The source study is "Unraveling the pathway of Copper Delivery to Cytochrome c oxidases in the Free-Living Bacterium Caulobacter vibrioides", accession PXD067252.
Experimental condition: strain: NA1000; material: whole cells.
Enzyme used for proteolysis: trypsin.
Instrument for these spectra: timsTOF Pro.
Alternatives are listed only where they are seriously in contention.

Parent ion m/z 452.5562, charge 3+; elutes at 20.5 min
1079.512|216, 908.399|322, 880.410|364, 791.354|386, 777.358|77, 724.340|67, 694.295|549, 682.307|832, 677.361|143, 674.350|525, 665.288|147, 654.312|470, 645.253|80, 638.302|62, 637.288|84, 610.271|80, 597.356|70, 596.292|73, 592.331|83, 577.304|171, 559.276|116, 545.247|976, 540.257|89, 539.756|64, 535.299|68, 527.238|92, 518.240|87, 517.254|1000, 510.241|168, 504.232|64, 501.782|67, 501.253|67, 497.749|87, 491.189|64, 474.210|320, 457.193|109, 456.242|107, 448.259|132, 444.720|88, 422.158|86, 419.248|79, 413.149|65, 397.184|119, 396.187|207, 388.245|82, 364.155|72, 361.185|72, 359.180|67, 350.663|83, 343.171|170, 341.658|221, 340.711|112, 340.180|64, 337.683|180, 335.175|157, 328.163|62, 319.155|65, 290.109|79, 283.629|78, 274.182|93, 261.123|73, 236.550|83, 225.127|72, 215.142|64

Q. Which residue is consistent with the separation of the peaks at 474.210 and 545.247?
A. The gap comes to 71.037. The residue that fits is alanine (A), residue mass 71.037.

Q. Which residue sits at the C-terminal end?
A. Residue: lysine (K).

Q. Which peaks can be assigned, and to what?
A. y3 +GMK at 335.175, y4 +L at 448.259, y5 +E at 577.304, y6 +P at 674.350, y6++ at 337.683, b3 +GRE at 343.171, b4 +M at 474.210, b5 +A at 545.247, b6 +H at 682.307, b6++ at 341.658, b8 +PE at 908.399, b10++ +LG at 539.756, y2-NH3 at 261.123, b4-NH3 at 457.193, b5-H2O at 527.238, b6-NH3 at 665.288, a5 at 517.254, a6 at 654.312, a8 at 880.410

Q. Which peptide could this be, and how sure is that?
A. {"GREMAHPELGMK": 0.99}

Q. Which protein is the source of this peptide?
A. Translation initiation factor IF-3 (infC, B8H312), residues 129 to 140.